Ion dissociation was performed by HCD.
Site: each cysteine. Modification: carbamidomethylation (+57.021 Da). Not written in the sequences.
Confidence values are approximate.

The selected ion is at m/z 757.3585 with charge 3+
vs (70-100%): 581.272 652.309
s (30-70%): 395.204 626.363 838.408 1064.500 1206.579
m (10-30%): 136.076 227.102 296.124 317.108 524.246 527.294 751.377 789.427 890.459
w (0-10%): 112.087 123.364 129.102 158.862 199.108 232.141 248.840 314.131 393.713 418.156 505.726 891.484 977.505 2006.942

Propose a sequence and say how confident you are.
1) RQLEVYTSGGDPESVAGEYGR [very high]

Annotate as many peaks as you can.
ion	m/z
y_6	652.309
y_5	581.272
y_10	1064.500
y_3	395.204
b_11	1206.579
b_5	626.363
y_8	838.408
int. PE	227.102
y_7	751.377
b_6	789.427
y_4	524.246
int. SGGD	317.108
Imm-Y	136.076
b_4	527.294
b_8	977.505
y_2	232.141
int. PE-CO	199.108
Imm-R-NH3	112.087